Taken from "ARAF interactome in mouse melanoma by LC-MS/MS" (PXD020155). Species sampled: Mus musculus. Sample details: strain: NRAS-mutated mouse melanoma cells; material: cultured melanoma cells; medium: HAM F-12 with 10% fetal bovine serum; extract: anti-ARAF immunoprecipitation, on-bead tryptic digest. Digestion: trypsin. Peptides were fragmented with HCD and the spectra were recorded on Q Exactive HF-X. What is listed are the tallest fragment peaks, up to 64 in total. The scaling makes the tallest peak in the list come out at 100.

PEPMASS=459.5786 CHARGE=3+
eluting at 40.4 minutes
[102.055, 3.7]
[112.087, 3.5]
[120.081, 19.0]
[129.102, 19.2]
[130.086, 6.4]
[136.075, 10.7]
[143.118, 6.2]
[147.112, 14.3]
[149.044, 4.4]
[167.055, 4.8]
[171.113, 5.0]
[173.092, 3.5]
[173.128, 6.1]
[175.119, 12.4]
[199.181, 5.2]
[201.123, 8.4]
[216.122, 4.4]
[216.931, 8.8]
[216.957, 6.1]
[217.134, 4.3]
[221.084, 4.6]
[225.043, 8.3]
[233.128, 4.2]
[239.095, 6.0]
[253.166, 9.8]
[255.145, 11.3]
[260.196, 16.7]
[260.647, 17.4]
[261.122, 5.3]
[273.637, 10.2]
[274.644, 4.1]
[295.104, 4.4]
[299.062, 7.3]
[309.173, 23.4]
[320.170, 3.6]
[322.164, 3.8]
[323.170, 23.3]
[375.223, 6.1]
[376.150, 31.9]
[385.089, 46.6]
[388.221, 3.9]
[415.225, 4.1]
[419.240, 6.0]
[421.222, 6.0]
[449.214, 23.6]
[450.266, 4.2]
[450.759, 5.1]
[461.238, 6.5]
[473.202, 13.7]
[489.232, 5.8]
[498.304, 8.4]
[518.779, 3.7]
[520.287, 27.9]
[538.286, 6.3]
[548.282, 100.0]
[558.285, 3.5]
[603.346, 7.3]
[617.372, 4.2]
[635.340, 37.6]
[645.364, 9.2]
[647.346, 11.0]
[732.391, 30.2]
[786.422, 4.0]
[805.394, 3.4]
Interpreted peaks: [(147.112, "y1 +K"), (260.196, "y2 +I"), (375.223, "y3 +D"), (538.286, "y4 +Y"), (635.340, "y5 +P"), (732.391, "y6 +P"), (415.225, "y7^2 +P"), (320.170, "b2 +YR"), (449.214, "b3 +E"), (548.282, "b4 +V"), (274.644, "b4^2"), (323.170, "b5^2 +P"), (129.102, "y1-18"), (130.086, "y1-17"), (421.222, "a3"), (520.287, "a4"), (233.128, "int PY-28"), (261.122, "int PY"), (376.150, "int PYD"), (473.202, "int PPYD"), (489.232, "int PYDI"), (102.055, "immonium E"), (112.087, "immonium R-17"), (136.075, "immonium Y")]
Interpretation: YREVPPPYDIK
Confidence in the match: 0.99
Mods: none
Calculated monoisotopic mass: 1375.7136 Da
Mass error: +0.3 ppm
Taxon: Mus musculus
Neutral mass: 1375.714 Da
Residues the ladder does not order: Y1-R2